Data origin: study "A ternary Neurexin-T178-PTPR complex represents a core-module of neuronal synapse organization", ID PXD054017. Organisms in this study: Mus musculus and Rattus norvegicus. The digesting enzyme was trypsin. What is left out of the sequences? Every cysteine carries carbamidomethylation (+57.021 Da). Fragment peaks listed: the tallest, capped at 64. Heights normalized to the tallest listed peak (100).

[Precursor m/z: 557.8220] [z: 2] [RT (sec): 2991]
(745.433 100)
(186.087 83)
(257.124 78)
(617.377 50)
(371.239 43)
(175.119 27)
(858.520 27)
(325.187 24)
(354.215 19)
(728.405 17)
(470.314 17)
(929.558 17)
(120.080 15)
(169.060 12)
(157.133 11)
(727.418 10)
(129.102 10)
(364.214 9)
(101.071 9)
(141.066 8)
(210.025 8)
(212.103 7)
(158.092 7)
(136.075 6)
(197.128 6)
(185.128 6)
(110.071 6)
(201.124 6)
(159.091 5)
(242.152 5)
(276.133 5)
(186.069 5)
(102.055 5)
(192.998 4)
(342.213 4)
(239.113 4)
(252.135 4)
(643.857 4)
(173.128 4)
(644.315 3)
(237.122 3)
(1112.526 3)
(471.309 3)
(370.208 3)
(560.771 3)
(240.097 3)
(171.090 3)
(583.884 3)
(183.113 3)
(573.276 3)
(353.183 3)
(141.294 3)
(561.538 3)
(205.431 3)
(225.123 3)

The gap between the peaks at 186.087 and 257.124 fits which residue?
Here the gap is 71.037, a match for alanine (A) with its residue mass of 71.037.

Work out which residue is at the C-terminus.
It is arginine (R).

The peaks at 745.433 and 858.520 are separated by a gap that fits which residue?
Subtraction gives 113.087, which matches the residue mass of leucine or isoleucine (L/I) (113.084).

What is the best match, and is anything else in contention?
ANAIQFVPVR
Estimated probability: 99%

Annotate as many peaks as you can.
101.071 imm(Q)
120.080 imm(F)
157.133 int(AI-CO)
158.092 a2
169.060 b2-NH3
175.119 y1
185.128 int(AI)
186.087 b2
197.128 int(VP)
239.113 b3-H2O
240.097 b3-NH3
242.152 int(IQ)
257.124 b3
276.133 int(QF)
342.213 a4
353.183 b4-NH3
354.215 y3-NH3
370.208 b4
371.239 y3
470.314 y4
617.377 y5
728.405 y6-NH3
745.433 y6
858.520 y7
929.558 y8

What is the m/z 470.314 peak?
The m/z 470.314 peak is y4, meaning the last 4 residues (VPVR), charge 1+.

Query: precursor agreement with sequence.
Calc. m/z 557.8220, error 0.0 ppm.